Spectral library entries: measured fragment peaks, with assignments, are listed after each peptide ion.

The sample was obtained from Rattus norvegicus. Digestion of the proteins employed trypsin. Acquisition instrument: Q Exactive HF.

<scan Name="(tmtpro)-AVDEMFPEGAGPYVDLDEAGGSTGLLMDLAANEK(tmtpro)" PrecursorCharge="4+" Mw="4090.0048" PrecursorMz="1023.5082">
<mz>120.0808 136.0757 138.0549 155.0814 168.0655 199.1078 204.0867 227.1027 233.1285 261.1235 274.0923 284.1241 305.2144 318.1449 355.1613 360.1593 366.1398 376.2516 412.1823 451.3199 475.2188 475.3196 532.2406 562.3515 580.3625 590.3470 644.3032 672.3005 677.3784 694.4057 703.3290 719.3897 748.4162 765.4427 771.3701 819.4540 822.4347 832.3698 836.4797 849.4279 850.4297 886.3956 949.5631 969.5034 979.4881 996.4948 997.4985 1017.4491 1047.5695 1064.5913 1088.5507 1114.5077 1195.6309 1223.5938 1243.5454 1280.6157 1308.7153 1351.6534 1408.6733 1478.8199 1655.7144 1780.9460 1864.8748 2046.0251</mz>
<rel>19 3 7 3 3 2 7 6 5 4 3 15 3 4 6 4 3 4 5 22 5 4 3 3 14 11 3 4 3 30 3 30 4 36 6 4 5 2 27 3 56 7 10 14 4 4 100 2 3 16 8 4 15 11 3 9 10 22 17 5 3 3 3 3</rel>
<assignment>"immonium F" "immonium Y" "" "int. GP" "" "int. PE-CO" "" "int. PE" "int. PY-CO" "int. PY" "" "int. PEG" "intact tag" "int. GPY" "int. PEGA" "int. LMD" "" "b1" "int. PEGAG" "y1" "int. PYVD" "b2" "" "a3" "y2" "b3" "" "" "y3-NH3" "y3" "int. PYVDLD" "b4" "y4-NH3" "y4" "" "y5-NH3" "a5" "" "y5" "" "b5" "" "y6" "a6" "b6-H2O" "" "b6" "" "y7-NH3" "y7" "" "" "y8" "b8" "" "b9" "y9" "b10" "b11" "y11" "" "y15" "b15-H2O" ""</assignment>
</scan>
Est. probability: 0.99

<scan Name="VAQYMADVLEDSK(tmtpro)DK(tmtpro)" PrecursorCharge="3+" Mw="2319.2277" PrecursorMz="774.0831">
<mz>136.0756 143.1178 171.1127 188.1392 200.1028 219.1127 230.1700 246.1235 247.1077 264.1340 267.1161 286.1395 295.1110 299.1713 305.2143 318.1118 337.1868 363.1662 366.1482 388.2881 406.1427 417.2113 423.1695 434.2393 451.3196 462.2346 477.1794 481.1753 566.3466 592.2041 779.3388 874.3727 931.5632 992.5211 998.6486 1045.5867 1085.6804 1156.6173 1169.6116 1174.6302 1200.7070 1277.6562 1281.6943 1287.7155 1311.7383 1329.7500 1386.7845 1408.6927 1442.8341 1498.8030 1501.8103 1541.9021 1567.8320 1571.8510 1656.9285 1698.8696 1702.8842 1709.9513 1727.9651 1859.0009 1865.9502 1973.9875 2022.0692 2132.1172</mz>
<rel>9 22 28 5 23 5 16 5 9 18 11 5 13 57 8 13 8 16 6 6 15 7 7 7 32 14 7 9 18 6 5 11 7 6 10 18 55 7 6 21 42 8 7 38 13 66 26 5 100 24 17 50 24 29 63 8 30 5 89 58 19 5 39 9</rel>
<assignment>"immonium Y" "a2" "b2" "" "int. AQ" "" "" "" "" "" "int. YM-CO" "int. ADV" "int. YM" "b3" "intact tag" "int. MAD" "" "int. AQY" "int. YMA" "" "" "" "int. QYM" "a4" "y1" "b4" "" "int. YMAD" "y2" "" "b7" "" "" "" "y3" "" "y4" "" "" "" "y5" "" "" "" "y6-H2O" "y6" "" "" "y7" "" "" "y8" "" "" "y9" "" "" "y10-H2O" "y10" "y11" "" "" "y12" "y13-H2O"</assignment>
</scan>
Est. probability: 0.99